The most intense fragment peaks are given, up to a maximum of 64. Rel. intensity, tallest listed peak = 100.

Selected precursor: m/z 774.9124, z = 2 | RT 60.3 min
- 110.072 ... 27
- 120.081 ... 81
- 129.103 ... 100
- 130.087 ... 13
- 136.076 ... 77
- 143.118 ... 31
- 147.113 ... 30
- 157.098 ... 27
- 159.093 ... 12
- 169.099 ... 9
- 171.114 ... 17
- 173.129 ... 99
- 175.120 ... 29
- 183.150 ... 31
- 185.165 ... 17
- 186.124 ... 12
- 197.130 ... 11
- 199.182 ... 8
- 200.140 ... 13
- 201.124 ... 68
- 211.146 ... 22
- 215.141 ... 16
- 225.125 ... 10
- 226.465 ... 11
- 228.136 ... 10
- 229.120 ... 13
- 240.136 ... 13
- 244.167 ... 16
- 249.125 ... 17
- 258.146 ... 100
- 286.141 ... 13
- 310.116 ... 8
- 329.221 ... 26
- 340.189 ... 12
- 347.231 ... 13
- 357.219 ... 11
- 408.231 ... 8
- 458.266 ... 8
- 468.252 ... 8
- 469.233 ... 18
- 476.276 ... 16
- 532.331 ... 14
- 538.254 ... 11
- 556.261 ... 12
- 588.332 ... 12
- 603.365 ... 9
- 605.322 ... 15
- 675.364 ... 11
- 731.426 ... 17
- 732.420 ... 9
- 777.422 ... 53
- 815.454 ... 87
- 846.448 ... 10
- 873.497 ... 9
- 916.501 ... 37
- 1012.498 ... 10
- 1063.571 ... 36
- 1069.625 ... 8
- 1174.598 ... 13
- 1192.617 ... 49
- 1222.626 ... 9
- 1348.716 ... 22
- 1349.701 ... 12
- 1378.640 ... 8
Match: SLGVEFTPLEESIK (0.99)
Mods: none
Theoretical neutral mass: 1547.8083 Da
Intensity explained: 69%
Precursor neutral mass: 1547.810 Da
Peaks accounted for:
- 110.072 ... 27 unassigned
- 120.081 ... 81 imm(F)
- 129.103 ... 100 y1-H2O
- 130.087 ... 13 y1-NH3
- 136.076 ... 77 unassigned
- 143.118 ... 31 internal LG-CO
- 147.113 ... 30 y1
- 157.098 ... 27 internal GV
- 159.093 ... 12 unassigned
- 169.099 ... 9 unassigned
- 171.114 ... 17 internal LG
- 173.129 ... 99 a2
- 175.120 ... 29 unassigned
- 183.150 ... 31 internal PL-CO
- 185.165 ... 17 unassigned
- 186.124 ... 12 unassigned
- 197.130 ... 11 unassigned
- 199.182 ... 8 unassigned
- 200.140 ... 13 unassigned
- 201.124 ... 68 b2
- 211.146 ... 22 internal PL
- 215.141 ... 16 unassigned
- 225.125 ... 10 unassigned
- 226.465 ... 11 unassigned
- 228.136 ... 10 unassigned
- 229.120 ... 13 internal VE
- 240.136 ... 13 b3-H2O
- 244.167 ... 16 unassigned
- 249.125 ... 17 internal FT
- 258.146 ... 100 b3
- 286.141 ... 13 internal GVE
- 310.116 ... 8 unassigned
- 329.221 ... 26 y3-H2O
- 340.189 ... 12 internal PLE
- 347.231 ... 13 y3
- 357.219 ... 11 b4
- 408.231 ... 8 y7(2+)
- 458.266 ... 8 y4-H2O
- 468.252 ... 8 b5-H2O
- 469.233 ... 18 internal PLEE
- 476.276 ... 16 y4
- 532.331 ... 14 unassigned
- 538.254 ... 11 unassigned
- 556.261 ... 12 internal PLEES
- 588.332 ... 12 unassigned
- 603.365 ... 9 unassigned
- 605.322 ... 15 y5
- 675.364 ... 11 unassigned
- 731.426 ... 17 unassigned
- 732.420 ... 9 unassigned
- 777.422 ... 53 unassigned
- 815.454 ... 87 y7
- 846.448 ... 10 unassigned
- 873.497 ... 9 unassigned
- 916.501 ... 37 y8
- 1012.498 ... 10 unassigned
- 1063.571 ... 36 y9
- 1069.625 ... 8 unassigned
- 1174.598 ... 13 y10-H2O
- 1192.617 ... 49 y10
- 1222.626 ... 9 unassigned
- 1348.716 ... 22 y12
- 1349.701 ... 12 unassigned
- 1378.640 ... 8 unassigned

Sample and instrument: The digestion used trypsin. Fragmentation was done with HCD.